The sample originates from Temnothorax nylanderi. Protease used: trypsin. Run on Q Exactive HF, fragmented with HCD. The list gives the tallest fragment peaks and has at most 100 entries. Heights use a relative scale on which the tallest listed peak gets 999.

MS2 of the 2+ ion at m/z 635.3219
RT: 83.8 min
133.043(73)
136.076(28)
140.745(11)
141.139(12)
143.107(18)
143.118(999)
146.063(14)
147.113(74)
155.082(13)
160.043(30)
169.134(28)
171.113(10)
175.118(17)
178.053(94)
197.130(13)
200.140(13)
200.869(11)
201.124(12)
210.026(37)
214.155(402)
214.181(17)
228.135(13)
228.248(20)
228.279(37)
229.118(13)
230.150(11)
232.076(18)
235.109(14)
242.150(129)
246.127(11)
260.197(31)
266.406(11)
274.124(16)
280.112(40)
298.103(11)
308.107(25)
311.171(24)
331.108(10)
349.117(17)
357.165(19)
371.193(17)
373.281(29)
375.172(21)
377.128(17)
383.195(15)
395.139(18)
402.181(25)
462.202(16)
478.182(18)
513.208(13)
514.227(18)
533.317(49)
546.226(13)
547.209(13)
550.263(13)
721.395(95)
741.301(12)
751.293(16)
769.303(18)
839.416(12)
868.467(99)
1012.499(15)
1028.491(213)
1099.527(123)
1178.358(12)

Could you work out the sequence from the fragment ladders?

The precursor m/z of 635.3219 at charge 2+ translates to a neutral mass of 1268.629 Da.

y series (read from the C-terminus; start 19.018, water plus a proton):
y1 147.113: +128.095 = K
y2 260.197: +113.084 = L/I
y3 373.281: +113.084 = L/I
y4 533.317: +160.036 = C(+57.02)
y6 721.395: +188.078 = tentatively G + M, or S + T, order unknown
y7 868.467: +147.072 = F
y8 1028.491: +160.024 = C(+57.02)
y9 1099.527: +71.036 = A
MH+ exceeds the last y ion by 170.11, corresponding to L/I with the terminal +57.02

b series, N-terminal residue first, counted from a proton (1.007):
b1 171.113: +170.106 = L/I with the terminal +57.02
b2 242.150: +71.037 = A
b3 402.181: +160.031 = C(+57.02)

What the steps support is [+57.0215]-LAC[+57.0215]F<188.078>C[+57.0215]LLK; they leave the rest open. L is written for L/I.

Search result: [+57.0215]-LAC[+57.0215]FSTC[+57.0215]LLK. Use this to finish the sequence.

ST weighs 188.080, for the gap of 188.078.
Calculated mass 1268.626 Da; observed 1268.629 Da.

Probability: 0.85
Peak identities:
147.113  y1
260.197  y2
373.281  y3
533.317  y4
721.395  y6
868.467  y7
1028.491  y8
1099.527  y9
550.263  y9++
171.113  b1
242.150  b2
402.181  b3
143.118  a1
214.155  a2
232.076  internal AC[+57.0215]
235.109  internal FS
246.127  internal C[+57.0215]L-CO
274.124  internal C[+57.0215]L
280.112  internal C[+57.0215]F-CO
308.107  internal C[+57.0215]F
331.108  internal STC[+57.0215]-H2O
349.117  internal STC[+57.0215]
375.172  internal TC[+57.0215]L
377.128  internal C[+57.0215]FS-H2O
395.139  internal C[+57.0215]FS
462.202  internal STC[+57.0215]L
133.043  imm C(cam)